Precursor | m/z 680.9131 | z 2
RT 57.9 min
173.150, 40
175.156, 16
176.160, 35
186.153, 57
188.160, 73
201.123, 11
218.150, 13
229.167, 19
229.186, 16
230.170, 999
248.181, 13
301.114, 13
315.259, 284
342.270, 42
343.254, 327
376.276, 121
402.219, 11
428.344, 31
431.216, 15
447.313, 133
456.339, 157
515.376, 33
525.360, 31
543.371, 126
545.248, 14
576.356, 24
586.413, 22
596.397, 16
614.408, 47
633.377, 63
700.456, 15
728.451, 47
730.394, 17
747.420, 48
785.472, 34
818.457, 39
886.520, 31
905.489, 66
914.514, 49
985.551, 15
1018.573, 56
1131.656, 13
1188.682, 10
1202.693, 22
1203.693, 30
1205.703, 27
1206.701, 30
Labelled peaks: [(376.276, "y1 +K(tmt)"), (447.313, "y2 +A"), (576.356, "y3 +E"), (633.377, "y4 +G"), (747.420, "y5 +N"), (818.457, "y6 +A"), (905.489, "y7 +S"), (1018.573, "y8 +L"), (343.254, "b1 +(tmt)-I"), (456.339, "b2 +L"), (543.371, "b3 +S"), (614.408, "b4 +A"), (728.451, "b5 +N"), (785.472, "b6 +G"), (914.514, "b7 +E"), (985.551, "b8 +A"), (730.394, "y5-NH3"), (525.360, "b3-H2O"), (596.397, "b4-H2O"), (315.259, "a1"), (428.344, "a2"), (515.376, "a3"), (586.413, "a4"), (700.456, "a5"), (886.520, "a7"), (201.123, "internal LS"), (301.114, "internal NGE"), (230.170, "intact tag")]
Proposed sequence: (tmt)-ILSANGEAK(tmt) - 0.99
Modified residues: a TMT 6/10/11-plex tag on the N-terminus and a TMT 6/10/11-plex tag on K9 | Monoisotopic mass: 1359.8128 Da | Mass error: -0.8 ppm | Matched intensity: 85% | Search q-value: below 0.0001 | Species: Mus musculus | Order not fixed by the main ion series: none

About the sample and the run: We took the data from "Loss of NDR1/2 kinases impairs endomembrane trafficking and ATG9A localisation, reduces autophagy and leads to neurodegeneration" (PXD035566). Species of origin: Mus musculus. Experimental condition: strain: C57BL/6J background; material: hippocampus; time: postnatal day 20; extract: total proteome (phospho-enrichment flow-through), high-pH reversed-phase fraction; tmt mix: 5 control and 5 Ndr1/2 double knockout hippocampi; fraction: high-pH fraction 4. Cleavage enzyme: trypsin. How were the spectra acquired? On Orbitrap Eclipse, using HCD.